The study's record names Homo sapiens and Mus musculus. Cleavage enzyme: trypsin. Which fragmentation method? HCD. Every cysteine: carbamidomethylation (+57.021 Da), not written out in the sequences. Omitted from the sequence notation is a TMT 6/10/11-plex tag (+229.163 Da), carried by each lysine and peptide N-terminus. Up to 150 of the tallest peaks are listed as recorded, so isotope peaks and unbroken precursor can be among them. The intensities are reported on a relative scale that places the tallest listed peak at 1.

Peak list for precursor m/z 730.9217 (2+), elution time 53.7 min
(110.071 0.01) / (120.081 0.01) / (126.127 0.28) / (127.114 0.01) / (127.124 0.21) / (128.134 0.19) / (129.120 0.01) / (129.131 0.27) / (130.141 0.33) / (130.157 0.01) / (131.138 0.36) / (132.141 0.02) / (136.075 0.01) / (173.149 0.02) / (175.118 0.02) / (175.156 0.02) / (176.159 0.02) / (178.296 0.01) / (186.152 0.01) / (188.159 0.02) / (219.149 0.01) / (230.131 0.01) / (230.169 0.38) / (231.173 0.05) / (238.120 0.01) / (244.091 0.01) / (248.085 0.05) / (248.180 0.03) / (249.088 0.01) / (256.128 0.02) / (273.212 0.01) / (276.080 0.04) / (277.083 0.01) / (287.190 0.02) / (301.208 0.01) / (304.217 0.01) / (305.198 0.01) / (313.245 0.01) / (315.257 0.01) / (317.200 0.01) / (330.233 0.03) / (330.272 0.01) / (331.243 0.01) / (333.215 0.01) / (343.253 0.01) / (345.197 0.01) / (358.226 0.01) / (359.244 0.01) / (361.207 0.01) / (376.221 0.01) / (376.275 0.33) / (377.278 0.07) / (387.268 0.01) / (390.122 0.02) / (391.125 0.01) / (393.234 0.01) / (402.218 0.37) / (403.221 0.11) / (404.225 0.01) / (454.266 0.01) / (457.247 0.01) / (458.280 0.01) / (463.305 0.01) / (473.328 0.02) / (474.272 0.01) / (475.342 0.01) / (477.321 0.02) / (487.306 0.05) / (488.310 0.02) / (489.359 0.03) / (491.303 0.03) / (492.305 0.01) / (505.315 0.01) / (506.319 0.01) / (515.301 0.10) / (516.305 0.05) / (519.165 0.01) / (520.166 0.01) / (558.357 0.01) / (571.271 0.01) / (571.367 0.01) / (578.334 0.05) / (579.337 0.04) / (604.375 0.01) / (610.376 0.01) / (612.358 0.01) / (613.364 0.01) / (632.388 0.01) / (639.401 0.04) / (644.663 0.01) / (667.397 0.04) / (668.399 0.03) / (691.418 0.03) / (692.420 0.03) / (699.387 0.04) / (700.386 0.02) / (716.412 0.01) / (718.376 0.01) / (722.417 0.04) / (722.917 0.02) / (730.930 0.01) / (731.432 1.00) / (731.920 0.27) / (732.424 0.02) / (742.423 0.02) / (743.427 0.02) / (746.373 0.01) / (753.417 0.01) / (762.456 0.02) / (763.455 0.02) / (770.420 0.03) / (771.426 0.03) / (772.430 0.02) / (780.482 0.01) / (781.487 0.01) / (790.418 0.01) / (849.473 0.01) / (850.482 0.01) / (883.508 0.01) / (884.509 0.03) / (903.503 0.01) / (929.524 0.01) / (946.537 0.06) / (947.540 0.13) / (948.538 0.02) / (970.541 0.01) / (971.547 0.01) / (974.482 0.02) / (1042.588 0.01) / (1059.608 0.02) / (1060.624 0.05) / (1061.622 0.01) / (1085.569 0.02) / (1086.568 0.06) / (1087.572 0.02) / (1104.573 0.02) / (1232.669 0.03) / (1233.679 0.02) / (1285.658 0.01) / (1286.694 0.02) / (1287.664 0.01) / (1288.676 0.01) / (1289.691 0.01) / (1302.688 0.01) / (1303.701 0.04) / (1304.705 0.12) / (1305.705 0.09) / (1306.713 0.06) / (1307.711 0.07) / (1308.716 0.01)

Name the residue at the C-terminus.
Residue: lysine (K).

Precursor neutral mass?
Evaluating 2 × (m/z − 1.00728) gives 1459.829 Da.

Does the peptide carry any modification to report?
None to report.

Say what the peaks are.
126.127 reporter ion; 127.124 reporter ion; 128.134 reporter ion; 129.131 reporter ion; 130.141 reporter ion; 131.138 reporter ion; 132.141 reporter ion isotope; 230.169 intact tag; 231.173 intact tag isotope; 238.120 PSA-H2O internal; 256.128 PSA internal; 287.190 b1; 359.244 y1-NH3; 376.275 y1; 377.278 y1 isotope; 402.218 b2; 403.221 b2 isotope; 404.225 b2 2nd isotope; 474.272 y2-NH3; 487.306 a3; 488.310 a3 isotope; 491.303 y2; 492.305 y2 isotope; 515.301 b3; 516.305 b3 isotope; 571.271 PSALSD internal; 578.334 y3; 612.358 b4; 691.418 y4; 699.387 b5; 700.386 b5 isotope; 722.417 p-NH3++; 722.917 p-NH3++ isotope; 762.456 y5; 763.455 y5 isotope; 770.420 b6; 771.426 b6 isotope; 772.430 b6 2nd isotope; 849.473 y6; 883.508 b7; 929.524 y7-NH3; 946.537 y7; 970.541 b8; 1042.588 y8-NH3; 1059.608 y8; 1085.569 b9

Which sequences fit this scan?
GDLPSALSDK (firm, 99%)

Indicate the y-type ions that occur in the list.
y1, y2, y3, y4, y5, y6, y7 and y8.

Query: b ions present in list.
b1, b2, b3, b4, b5, b6, b7, b8 and b9.

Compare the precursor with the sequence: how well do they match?
Theoretical m/z = 730.9217, thus error = 0.0 ppm.

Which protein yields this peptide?
Serine/threonine-protein kinase WNK2 (Wnk2, Q3UH66, Mus musculus), residues 1546 to 1555.